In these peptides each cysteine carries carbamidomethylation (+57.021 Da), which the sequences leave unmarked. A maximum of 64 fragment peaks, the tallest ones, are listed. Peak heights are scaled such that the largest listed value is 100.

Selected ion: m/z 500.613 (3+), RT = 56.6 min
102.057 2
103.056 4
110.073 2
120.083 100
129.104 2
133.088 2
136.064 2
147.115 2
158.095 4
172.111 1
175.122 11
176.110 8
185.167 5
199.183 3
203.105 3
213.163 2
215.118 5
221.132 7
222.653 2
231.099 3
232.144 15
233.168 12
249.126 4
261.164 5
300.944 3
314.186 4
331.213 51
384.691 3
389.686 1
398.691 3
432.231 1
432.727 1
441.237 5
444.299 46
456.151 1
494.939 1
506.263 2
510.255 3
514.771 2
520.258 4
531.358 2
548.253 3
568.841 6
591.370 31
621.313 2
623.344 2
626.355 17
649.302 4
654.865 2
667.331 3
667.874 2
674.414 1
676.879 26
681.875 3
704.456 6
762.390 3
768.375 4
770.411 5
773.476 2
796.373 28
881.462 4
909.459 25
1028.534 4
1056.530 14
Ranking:
1. FTDRFELFIVGR: 99%
Modifications: none
Elemental formula: C71H106N18O18
Calculated mass: 1498.7932 Da
Backbone bonds with an ion: 11 of 11
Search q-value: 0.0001
Neutral mass: 1498.817 Da
Order not shown by the fragments: none
Assigned peaks:
102.057 2 immonium E
103.056 4 n/a
110.073 2 n/a
120.083 100 immonium F
129.104 2 n/a
133.088 2 n/a
136.064 2 n/a
147.115 2 n/a
158.095 4 y1-NH3
172.111 1 n/a
175.122 11 y1
176.110 8 n/a
185.167 5 internal IV-CO
199.183 3 n/a
203.105 3 n/a
213.163 2 internal IV
215.118 5 y2-NH3
221.132 7 a2
222.653 2 y4^2+
231.099 3 n/a
232.144 15 y2
233.168 12 internal LF-CO
249.126 4 b2
261.164 5 internal LF
300.944 3 n/a
314.186 4 y3-NH3
331.213 51 y3
384.691 3 n/a
389.686 1 b6-H2O^2+
398.691 3 b6^2+
432.231 1 n/a
432.727 1 n/a
441.237 5 n/a
444.299 46 y4
456.151 1 n/a
494.939 1 parent-NH3^3+
506.263 2 n/a
510.255 3 n/a
514.771 2 n/a
520.258 4 b4
531.358 2 n/a
548.253 3 internal DRFE
568.841 6 y9^2+
591.370 31 y5
621.313 2 n/a
623.344 2 n/a
626.355 17 y10^2+
649.302 4 n/a
654.865 2 n/a
667.331 3 b5
667.874 2 y11-H2O^2+
674.414 1 n/a
676.879 26 y11^2+
681.875 3 n/a
704.456 6 y6
762.390 3 n/a
768.375 4 a6
770.411 5 n/a
773.476 2 n/a
796.373 28 b6
881.462 4 a7
909.459 25 b7
1028.534 4 a8
1056.530 14 b8

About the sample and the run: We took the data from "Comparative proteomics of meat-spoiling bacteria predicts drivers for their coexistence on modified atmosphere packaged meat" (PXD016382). Sample conditions: material: bacterial cells; medium: meat simulation medium; time: exponential growth phase. Proteins were proteolysed with trypsin. Instrument used: Q Exactive HF-X. Fragmentation used: HCD.